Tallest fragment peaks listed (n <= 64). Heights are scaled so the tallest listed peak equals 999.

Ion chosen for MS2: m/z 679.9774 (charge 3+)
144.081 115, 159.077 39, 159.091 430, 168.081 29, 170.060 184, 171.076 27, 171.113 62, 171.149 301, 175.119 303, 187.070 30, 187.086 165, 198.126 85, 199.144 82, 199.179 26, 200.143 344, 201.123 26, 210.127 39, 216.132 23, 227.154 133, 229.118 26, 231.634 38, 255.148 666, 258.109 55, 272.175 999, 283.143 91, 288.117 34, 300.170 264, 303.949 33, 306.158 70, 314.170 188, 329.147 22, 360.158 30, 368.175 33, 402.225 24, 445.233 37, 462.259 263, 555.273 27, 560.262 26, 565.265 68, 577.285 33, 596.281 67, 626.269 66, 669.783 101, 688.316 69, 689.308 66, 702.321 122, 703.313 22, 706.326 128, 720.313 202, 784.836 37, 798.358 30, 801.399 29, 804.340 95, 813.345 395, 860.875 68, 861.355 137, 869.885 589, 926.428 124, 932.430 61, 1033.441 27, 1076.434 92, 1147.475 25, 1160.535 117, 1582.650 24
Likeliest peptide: WLLGETSSASQGDEDMRR (confident)
Mods: none; Formula: C83H132N26O32S; Precursor mass error: -5.8 ppm; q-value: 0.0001; Neutral mass: 2036.910 Da
Interpreted peaks:
175.119 y1
462.259 y3
231.634 y3(2+)
577.285 y4
706.326 y5
626.269 y11(2+)
669.783 y12(2+)
720.313 y13(2+)
784.836 y14(2+)
813.345 y15(2+)
869.885 y16(2+)
926.428 y17(2+)
300.170 b2
445.233 y3-NH3
560.262 y4-NH3
688.316 y5-H2O
689.308 y5-NH3
804.340 y6-NH3
861.355 y7-NH3
1076.434 y9-NH3
1147.475 y10-NH3
860.875 y16-H2O(2+)
272.175 a2
159.077 int SA
171.113 int LG
187.070 int GE
288.117 int GET
159.091 immonium W

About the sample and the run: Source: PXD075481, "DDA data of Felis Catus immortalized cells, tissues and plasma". Organism of origin: Felis catus. Recorded for this sample: material: brain tissue; health: healthy. Digestion protease: trypsin. The instrument was Q Exactive HF, and the fragmentation method was HCD.